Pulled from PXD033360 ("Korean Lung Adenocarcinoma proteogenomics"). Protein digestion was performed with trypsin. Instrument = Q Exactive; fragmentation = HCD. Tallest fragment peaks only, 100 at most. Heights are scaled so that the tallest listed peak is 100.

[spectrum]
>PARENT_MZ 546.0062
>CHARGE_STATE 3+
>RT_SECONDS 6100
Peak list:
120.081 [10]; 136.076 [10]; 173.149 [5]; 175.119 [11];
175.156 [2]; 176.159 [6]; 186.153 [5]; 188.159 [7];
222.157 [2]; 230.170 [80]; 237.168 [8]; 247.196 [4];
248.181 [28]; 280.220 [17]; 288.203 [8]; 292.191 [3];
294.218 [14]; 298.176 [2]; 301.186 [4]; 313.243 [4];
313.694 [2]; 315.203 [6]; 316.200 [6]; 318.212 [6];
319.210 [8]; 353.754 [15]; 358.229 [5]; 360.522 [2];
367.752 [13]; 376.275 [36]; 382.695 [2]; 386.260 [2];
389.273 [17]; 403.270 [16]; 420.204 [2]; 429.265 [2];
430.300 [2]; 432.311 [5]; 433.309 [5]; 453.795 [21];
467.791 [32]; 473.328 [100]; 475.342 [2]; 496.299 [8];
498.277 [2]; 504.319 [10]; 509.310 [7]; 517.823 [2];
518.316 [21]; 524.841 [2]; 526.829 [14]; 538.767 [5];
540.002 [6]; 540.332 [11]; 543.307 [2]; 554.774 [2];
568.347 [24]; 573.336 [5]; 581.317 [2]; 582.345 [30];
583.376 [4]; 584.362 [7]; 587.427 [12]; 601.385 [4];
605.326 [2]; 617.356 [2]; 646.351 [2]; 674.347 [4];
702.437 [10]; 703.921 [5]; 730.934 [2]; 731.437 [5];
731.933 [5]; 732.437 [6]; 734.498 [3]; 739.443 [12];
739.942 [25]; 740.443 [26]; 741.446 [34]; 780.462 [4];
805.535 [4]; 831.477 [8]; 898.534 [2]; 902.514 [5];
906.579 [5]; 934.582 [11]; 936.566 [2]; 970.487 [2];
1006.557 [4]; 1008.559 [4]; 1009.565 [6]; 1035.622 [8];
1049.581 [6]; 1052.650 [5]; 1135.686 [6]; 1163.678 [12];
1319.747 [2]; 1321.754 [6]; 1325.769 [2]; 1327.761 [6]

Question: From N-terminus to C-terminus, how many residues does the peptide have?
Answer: 8 residues.

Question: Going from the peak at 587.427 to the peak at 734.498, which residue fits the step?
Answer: The two peaks differ by 147.071; this matches phenylalanine (F), residue mass 147.068.

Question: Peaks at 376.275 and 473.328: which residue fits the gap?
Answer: They sit 97.053 apart, and that matches proline (P) (residue mass 97.053).

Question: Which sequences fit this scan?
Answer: (tmt)-K(tmt)FAETQPK(tmt)
Conf.: 99%
Other possibilities: none found

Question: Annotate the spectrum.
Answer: {"y1": 376.275, "y2": 473.328, "y2(2+)": 237.168, "y3": 601.385, "y4": 702.437, "y5": 831.477, "y6": 902.514, "y7": 1049.581, "b1": 587.427, "b1(2+)": 294.218, "b2": 734.498, "b2(2+)": 367.752, "b3": 805.535, "b3(2+)": 403.270, "b4": 934.582, "b4(2+)": 467.791, "b5": 1035.622, "b5(2+)": 518.316, "b6": 1163.678, "b6(2+)": 582.345, "y3-H2O": 583.376, "y3-NH3": 584.362, "b5-H2O(2+)": 509.310, "b6-H2O(2+)": 573.336, "a4": 906.579, "a6": 1135.686, "precursor-H2O(3+)": 540.002, "precursor-NH3(3+)": 540.332, "imm F": 120.081, "whole tag": 230.170}

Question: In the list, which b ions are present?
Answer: b1, b2, b3, b4, b5 and b6.